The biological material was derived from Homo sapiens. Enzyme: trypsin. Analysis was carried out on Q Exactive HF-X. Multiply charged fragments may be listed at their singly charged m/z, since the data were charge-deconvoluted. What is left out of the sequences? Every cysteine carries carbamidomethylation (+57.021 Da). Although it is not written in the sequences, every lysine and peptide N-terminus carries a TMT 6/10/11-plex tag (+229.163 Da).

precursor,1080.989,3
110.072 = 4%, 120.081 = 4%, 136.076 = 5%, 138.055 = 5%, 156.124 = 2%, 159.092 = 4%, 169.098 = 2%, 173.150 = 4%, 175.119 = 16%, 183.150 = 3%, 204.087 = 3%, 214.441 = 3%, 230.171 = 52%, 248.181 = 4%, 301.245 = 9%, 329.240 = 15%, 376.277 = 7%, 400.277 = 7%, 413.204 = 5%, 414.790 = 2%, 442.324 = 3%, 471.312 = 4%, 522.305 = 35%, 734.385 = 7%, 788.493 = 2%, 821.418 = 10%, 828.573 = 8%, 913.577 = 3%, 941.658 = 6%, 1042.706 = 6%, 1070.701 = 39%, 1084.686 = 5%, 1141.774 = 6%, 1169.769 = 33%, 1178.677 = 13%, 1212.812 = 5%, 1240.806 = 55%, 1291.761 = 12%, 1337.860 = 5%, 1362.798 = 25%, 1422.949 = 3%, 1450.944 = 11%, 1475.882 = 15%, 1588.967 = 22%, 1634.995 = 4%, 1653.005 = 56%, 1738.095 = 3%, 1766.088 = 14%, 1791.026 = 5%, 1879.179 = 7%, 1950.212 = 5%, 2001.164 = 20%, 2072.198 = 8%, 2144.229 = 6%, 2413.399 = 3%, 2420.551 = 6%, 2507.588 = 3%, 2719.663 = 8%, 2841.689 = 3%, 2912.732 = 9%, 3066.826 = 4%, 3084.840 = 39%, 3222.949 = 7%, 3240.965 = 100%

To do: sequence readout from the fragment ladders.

Precursor m/z 1080.989, charge 3+, neutral mass 3239.945 Da.

The y-ion series, read from the C-terminus, with a start of 19.018 (water plus a proton):
y1 175.119: +156.101 = R
y? 522.305: +347.186 = a gap, not read here
y? 734.385: +212.080 = a gap that may be D + P (this step gives no order)
y? 821.418: +87.033 = S
y? 1178.677: +357.259 = K(+229.16)
y? 1291.761: +113.084 = L/I
y? 1362.798: +71.037 = A
y? 1475.882: +113.084 = L/I
y? 1588.967: +113.085 = L/I
y? 1791.026: +202.059 = a gap that may be A + M, or D + S (this step gives no order)
y? 2001.164: +210.138 = a gap that may be L/I + P (this step gives no order)
y? 2072.198: +71.034 = A
y? 2413.399: +341.201 = a gap, not read here
y? 2841.689: +428.290 = a gap that may be A + K(+229.16) (this step gives no order)
y? 2912.732: +71.043 = A
From the last y ion to the whole peptide (MH+): 328.22 = V with the terminal +229.16

From the N-terminus, the b series, with one proton (1.007) as its origin:
b1 329.240: +328.233 = V with the terminal +229.16
b2 400.277: +71.037 = A
b3 471.312: +71.035 = A
b4 828.573: +357.261 = K(+229.16)
b5 941.658: +113.085 = L/I
b6 1070.701: +129.043 = E
b7 1169.769: +99.068 = V
b8 1240.806: +71.037 = A
b9 1337.860: +97.054 = P
b10 1450.944: +113.084 = L/I
b12 1653.005: +202.061 = a gap that may be A + M, or D + S (this step gives no order)
b13 1766.088: +113.083 = L/I
b14 1879.179: +113.091 = L/I
b15 1950.212: +71.033 = A
b17 2420.551: +470.339 = a gap that may be K(+229.16) + L/I (this step gives no order)
b18 2507.588: +87.037 = S
b20 2719.663: +212.075 = a gap that may be D + P (this step gives no order)

Sequence with mass gaps: VAAKLEVAPL(202.061 Da)LLALKS(212.075 Da)(347.186 Da)R. Mass does not tell L from I, so L stands for either.

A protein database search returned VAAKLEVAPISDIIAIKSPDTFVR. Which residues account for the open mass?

Gap 202.061 -> SD (202.059)
Gap 212.075 -> PD (212.080)
Gap 347.186 -> TFV (347.185)
Peptide mass: 3239.947 Da (calculated).

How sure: 99%
Annotation: imm(F) (120.081) | internal AP (169.098) | y1 (175.119) | intact tag (230.171) | a1 (301.245) | b1 (329.240) | b2 (400.277) | internal PISD (413.204) | b4++ (414.790) | b3 (471.312) | y4 (522.305) | y6 (734.385) | y7 (821.418) | b4 (828.573) | b5 (941.658) | a6 (1042.706) | b6 (1070.701) | a7 (1141.774) | b7 (1169.769) | y8 (1178.677) | a8 (1212.812) | b8 (1240.806) | y9 (1291.761) | b9 (1337.860) | y10 (1362.798) | a10 (1422.949) | b10 (1450.944) | y11 (1475.882) | y12 (1588.967) | b12-H2O (1634.995) | b12 (1653.005) | a13 (1738.095) | b13 (1766.088) | y14 (1791.026) | b14 (1879.179) | b15 (1950.212) | y16 (2001.164) | y17 (2072.198) | y20 (2413.399) | b17 (2420.551) | b18 (2507.588) | b20 (2719.663) | y22 (2841.689) | y23 (2912.732) | b23 (3066.826) | prec (3240.965)